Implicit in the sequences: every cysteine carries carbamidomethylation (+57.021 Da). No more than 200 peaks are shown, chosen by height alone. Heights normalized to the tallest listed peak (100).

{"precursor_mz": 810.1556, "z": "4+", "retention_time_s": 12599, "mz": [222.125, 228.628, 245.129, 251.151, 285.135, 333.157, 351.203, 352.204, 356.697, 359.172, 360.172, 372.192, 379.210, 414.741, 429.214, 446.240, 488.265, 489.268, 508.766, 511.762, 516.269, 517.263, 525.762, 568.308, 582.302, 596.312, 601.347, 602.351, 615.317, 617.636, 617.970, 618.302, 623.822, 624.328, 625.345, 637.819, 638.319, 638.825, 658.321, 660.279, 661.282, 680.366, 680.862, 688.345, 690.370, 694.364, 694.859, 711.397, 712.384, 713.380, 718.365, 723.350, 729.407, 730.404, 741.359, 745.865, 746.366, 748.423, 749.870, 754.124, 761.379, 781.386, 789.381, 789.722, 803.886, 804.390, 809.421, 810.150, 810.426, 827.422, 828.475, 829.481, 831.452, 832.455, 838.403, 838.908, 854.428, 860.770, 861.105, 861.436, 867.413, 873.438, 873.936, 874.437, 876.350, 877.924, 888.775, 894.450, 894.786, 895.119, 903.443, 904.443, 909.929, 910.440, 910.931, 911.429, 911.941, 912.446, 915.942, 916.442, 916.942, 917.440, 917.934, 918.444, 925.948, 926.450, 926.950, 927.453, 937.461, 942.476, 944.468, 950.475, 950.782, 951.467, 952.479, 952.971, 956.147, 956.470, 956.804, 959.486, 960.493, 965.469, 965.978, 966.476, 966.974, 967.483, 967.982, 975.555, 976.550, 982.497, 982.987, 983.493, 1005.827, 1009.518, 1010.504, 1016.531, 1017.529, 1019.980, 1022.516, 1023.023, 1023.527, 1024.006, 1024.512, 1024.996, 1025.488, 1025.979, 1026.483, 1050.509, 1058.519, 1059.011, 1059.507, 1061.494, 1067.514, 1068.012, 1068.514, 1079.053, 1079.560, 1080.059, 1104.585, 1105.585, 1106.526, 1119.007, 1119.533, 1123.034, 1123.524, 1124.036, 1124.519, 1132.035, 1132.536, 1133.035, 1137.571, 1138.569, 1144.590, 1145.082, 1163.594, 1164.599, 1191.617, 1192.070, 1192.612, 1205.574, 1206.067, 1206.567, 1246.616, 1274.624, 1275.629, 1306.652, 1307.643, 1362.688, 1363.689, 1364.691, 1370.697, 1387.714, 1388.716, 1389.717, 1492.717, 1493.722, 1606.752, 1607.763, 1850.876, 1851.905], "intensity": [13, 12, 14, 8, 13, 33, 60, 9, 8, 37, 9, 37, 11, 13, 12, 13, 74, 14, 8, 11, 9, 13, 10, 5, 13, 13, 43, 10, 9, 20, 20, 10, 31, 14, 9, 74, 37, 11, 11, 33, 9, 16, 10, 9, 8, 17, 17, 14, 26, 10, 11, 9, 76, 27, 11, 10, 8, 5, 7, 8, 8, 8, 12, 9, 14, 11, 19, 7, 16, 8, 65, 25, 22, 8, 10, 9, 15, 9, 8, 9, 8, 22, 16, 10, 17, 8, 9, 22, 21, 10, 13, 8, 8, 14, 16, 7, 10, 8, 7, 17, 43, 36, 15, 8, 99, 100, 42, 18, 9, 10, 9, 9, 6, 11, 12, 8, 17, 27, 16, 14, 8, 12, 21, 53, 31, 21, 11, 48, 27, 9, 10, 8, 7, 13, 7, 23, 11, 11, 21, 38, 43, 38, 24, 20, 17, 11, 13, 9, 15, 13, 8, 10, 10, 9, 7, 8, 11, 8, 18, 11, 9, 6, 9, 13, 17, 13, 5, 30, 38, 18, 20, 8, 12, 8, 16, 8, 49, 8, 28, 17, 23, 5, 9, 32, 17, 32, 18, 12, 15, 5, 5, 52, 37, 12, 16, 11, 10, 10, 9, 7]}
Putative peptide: (pyro)-QIFGQTTIHQHIPFNWDSEFVQLHFGK
Est. probability: 99%
Lower-ranked matches: n/a
Modifications: cyclisation to pyroglutamate on the N-terminus
Elemental formula: C153H213N39O40
Theoretical neutral mass: 3236.5832 Da
Precursor mass error: +3.1 ppm
Bonds covered: 21 of 26
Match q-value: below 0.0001
Protein: Electrogenic aspartate/glutamate antiporter SLC25A13, mitochondrial (Slc25a13, Q9QXX4)
Position in protein: 114-140
Species: Mus musculus
Ion assignments: 245.129 internal PF; 251.151 internal IH; 285.135 internal HF; 333.157 internal FGQ; 351.203 y3; 352.204 y3+i; 356.697 y6-NH3(2+); 359.172 internal PFN; 372.192 b3; 379.210 internal IHQ; 414.741 y7(2+); 429.214 b4; 446.240 internal IFGQ; 488.265 y4; 489.268 y4+i; 516.269 internal IHQH; 596.312 y10(2+); 601.347 y5; 602.351 y5+i; 617.636 y15(3+); 617.970 y15(3+)+i; 618.302 y15(3+)+2i; 637.819 b11(2+); 638.319 b11(2+)+i; 638.825 b11(2+)+2i; 658.321 b6; 660.279 internal PFNWD; 661.282 internal PFNWD+i; 694.364 b12(2+); 712.384 y6-NH3; 729.407 y6; 730.404 y6+i; 741.359 b7-H2O; 754.124 y25(4+); 789.381 y19(3+); 789.722 y19(3+)+i; 803.886 y13(2+); 804.390 y13(2+)+i; 810.150 p(4+); 828.475 y7; 829.481 y7+i; 860.770 y21(3+); 861.105 y21(3+)+i; 861.436 y21(3+)+2i; 873.438 b15(2+); 873.936 b15(2+)+i; 874.437 b15(2+)+2i; 894.450 y22(3+); 894.786 y22(3+)+i; 895.119 y22(3+)+2i; 916.942 y15-H2O(2+); 917.440 y15-H2O(2+)+i; 917.934 y15-H2O(2+)+2i; 918.444 y15-H2O(2+)+3i; 925.948 y15(2+); 926.450 y15(2+)+i; 926.950 y15(2+)+2i; 927.453 y15(2+)+3i; 956.147 y24(3+); 966.476 b16(2+); 966.974 b16(2+)+i; 967.483 b16(2+)+2i; 967.982 b16(2+)+3i; 975.555 y8; 976.550 y8+i; 982.497 y16(2+); 1009.518 b9; 1024.006 b17(2+); 1024.512 b17(2+)+i; 1058.519 b18-H2O(2+); 1067.514 b18(2+); 1068.012 b18(2+)+i; 1068.514 b18(2+)+2i; 1104.585 y9; 1105.585 y9+i; 1106.526 y18-NH3(2+); 1123.034 b19-H2O(2+); 1132.035 b19(2+); 1132.536 b19(2+)+i; 1133.035 b19(2+)+2i; 1137.571 b10; 1138.569 b10+i; 1191.617 y10; 1192.612 y10+i; 1205.574 b20(2+); 1206.067 b20(2+)+i; 1206.567 b20(2+)+2i; 1274.624 b11; 1275.629 b11+i; 1306.652 y11; 1370.697 b12-NH3; 1387.714 b12; 1388.716 b12+i; 1389.717 b12+2i; 1492.717 y12; 1493.722 y12+i; 1606.752 y13; 1607.763 y13+i; 1850.876 y15

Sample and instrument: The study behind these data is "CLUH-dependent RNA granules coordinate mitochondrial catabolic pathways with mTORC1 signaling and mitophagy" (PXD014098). The biological source of the sample is Mus musculus. Recorded for this sample: material: primary hepatocytes; genotype: liver-specific Cluh knockout. Proteolysis was carried out with trypsin. The instrument in this experiment was Q Exactive; ions were fragmented by HCD.